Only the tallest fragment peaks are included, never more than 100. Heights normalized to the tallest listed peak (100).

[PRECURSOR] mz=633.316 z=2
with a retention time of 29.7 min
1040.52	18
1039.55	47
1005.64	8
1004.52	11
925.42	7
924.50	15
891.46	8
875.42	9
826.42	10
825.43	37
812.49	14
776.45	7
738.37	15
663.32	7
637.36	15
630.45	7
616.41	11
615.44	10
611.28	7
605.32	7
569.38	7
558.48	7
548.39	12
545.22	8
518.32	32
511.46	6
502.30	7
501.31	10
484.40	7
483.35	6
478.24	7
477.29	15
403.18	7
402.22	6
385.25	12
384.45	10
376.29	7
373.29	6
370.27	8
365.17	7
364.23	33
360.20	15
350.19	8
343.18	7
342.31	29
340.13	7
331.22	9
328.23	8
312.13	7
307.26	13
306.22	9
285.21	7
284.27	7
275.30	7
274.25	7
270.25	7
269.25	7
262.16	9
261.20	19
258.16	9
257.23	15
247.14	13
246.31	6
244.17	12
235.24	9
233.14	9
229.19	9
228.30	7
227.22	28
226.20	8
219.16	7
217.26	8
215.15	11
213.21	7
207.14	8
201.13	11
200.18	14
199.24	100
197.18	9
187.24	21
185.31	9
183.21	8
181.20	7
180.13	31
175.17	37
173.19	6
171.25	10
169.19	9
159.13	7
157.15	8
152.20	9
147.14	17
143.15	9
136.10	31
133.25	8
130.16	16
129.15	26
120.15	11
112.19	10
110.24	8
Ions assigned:
  147.14 y1
  307.26 y2
  364.23 y3
  477.29 y4
  637.36 y5
  738.37 y6
  825.43 y7
  924.50 y8
  1039.55 y9
  227.22 b2
  342.31 b3
  129.15 y1-H2O
  199.24 a2
  365.17 y3 isotope
  826.42 y7 isotope
  925.42 y8 isotope
  1040.52 y9 isotope
Top candidate: LIDVSTC[Carbamidomethyl]IGC[Carbamidomethyl]K [high, 99%]
PTMs: carbamidomethylation on C7 and carbamidomethylation on C10
Molecular formula: C52H92N14O18S2
Intensity explained: 34%
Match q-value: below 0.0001
Protein match: Formate dehydrogenase, nitrate-inducible, iron-sulfur subunit (fdnH, P0AAJ3)
Protein positions: 33-43
Protein's organism: Escherichia coli
Precursor neutral mass: 1264.617 Da
Residues the ladder does not order: none

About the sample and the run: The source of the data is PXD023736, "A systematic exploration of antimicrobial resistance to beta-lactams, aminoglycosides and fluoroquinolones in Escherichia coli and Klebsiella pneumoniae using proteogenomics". Sample source (organism): Escherichia coli. Recorded for this sample: material: cell pellet; medium: Mueller-Hinton II broth; time: overnight culture. Enzyme: trypsin. The fragmentation method was HCD, and the measurements were made on Orbitrap Fusion Lumos. MS2 resolution: low (0.5 m/z tolerance).